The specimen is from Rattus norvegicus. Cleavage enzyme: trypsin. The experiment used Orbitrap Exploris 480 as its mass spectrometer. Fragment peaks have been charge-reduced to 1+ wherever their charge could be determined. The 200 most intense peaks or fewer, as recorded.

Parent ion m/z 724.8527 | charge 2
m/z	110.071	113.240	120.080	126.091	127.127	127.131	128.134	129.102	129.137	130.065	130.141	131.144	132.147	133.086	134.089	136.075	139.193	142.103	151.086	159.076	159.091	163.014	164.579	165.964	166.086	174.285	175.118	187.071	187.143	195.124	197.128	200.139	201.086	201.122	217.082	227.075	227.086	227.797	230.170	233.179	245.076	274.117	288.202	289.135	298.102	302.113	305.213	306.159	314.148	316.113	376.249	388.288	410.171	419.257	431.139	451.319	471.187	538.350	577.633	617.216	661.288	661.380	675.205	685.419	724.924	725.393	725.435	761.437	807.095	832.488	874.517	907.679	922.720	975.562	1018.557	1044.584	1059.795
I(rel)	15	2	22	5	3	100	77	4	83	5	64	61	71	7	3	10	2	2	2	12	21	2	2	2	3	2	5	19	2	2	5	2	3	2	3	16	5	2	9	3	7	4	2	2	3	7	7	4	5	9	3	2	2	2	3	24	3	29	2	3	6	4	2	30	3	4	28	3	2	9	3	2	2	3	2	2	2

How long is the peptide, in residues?
9 residues in total.

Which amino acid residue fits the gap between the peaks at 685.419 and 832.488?
The residue mass of phenylalanine (F) is 147.068, which matches the gap of 147.069.

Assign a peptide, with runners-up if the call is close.
DAEDWFFSK(tmtpro)
Estimated confidence: 99%

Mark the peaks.
immonium F at 120.080; reporter ion at 127.127; reporter ion at 127.131; reporter ion at 128.134; reporter ion at 129.137; reporter ion at 130.141; reporter ion at 131.144; reporter ion at 132.147; a(2) at 159.076; immonium W at 159.091; b(2) at 187.071; AE internal at 201.086; ED-CO internal at 217.082; ED internal at 245.076; DW-CO internal at 274.117; b(3)-H2O at 298.102; DW internal at 302.113; whole tag at 305.213; b(3) at 316.113; b(4) at 431.139; y(1) at 451.319; y(2) at 538.350; b(5) at 617.216; y(3) at 685.419; y(4) at 832.488; y(5) at 1018.557

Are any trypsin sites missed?
None present.

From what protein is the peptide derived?
Keratin, type I cytoskeletal 17 (Krt17, Q6IFU8), residues 270 to 278 (shared; other genes: 1).

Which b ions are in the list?
b2, b3, b4 and b5.